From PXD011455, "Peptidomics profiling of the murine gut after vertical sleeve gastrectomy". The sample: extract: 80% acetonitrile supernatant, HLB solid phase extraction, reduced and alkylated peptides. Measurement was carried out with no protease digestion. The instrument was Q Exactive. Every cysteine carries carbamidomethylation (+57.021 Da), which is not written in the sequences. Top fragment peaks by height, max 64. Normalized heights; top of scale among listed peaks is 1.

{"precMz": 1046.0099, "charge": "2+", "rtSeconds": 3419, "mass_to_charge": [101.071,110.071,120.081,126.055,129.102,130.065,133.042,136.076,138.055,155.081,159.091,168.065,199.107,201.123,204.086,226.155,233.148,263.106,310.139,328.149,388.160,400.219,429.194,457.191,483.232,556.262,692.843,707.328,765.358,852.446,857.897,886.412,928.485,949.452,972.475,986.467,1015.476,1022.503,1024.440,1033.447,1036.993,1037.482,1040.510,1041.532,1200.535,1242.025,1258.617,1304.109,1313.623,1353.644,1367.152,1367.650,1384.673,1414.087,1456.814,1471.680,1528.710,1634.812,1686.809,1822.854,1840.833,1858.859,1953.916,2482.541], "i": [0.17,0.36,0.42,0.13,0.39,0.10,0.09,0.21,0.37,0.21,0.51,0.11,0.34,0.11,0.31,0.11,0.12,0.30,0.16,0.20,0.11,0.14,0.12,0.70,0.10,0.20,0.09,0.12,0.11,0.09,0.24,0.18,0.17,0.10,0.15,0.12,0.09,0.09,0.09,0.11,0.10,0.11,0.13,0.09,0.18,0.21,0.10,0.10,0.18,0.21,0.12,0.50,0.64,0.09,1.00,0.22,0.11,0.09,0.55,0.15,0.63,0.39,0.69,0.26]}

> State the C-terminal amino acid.
Threonine, written T.

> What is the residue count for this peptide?
20 amino acid residues.

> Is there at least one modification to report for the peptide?
Negative.

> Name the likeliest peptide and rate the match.
PTEEPKLGSTCLASGWGSIT - 99%

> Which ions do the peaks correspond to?
133.042 is immonium C(cam); 159.091 is immonium W; 199.107 is b2; 201.123 is int. SI; 226.155 is int. PK; 233.148 is y2; 310.139 is b3-18; 328.149 is b3; 388.160 is int. SGWG; 429.194 is a4; 457.191 is b4; 692.843 is b13(2+); 707.328 is y7; 852.446 is b8; 857.897 is b16(2+); 886.412 is b17(2+); 986.467 is b19(2+); 1022.503 is b10-18; 1036.993 is precursor-18(2+); 1037.482 is precursor-17(2+); 1040.510 is b10; 1200.535 is b11; 1313.623 is b12; 1367.650 is b13-17; 1384.673 is b13; 1471.680 is b14; 1528.710 is b15; 1634.812 is y16; 1840.833 is b18-18; 1858.859 is b18; 1953.916 is b19-18

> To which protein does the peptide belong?
Kallikrein 1-related peptidase b3 (Klk1b3, P00756), residues 142 to 161; the same sequence is also encoded elsewhere (other genes: 7).

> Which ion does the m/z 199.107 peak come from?
That peak, m/z 199.107, is b2: the first 2 residues (PT), charge 1+.

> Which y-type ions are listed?
y2, y7 and y16.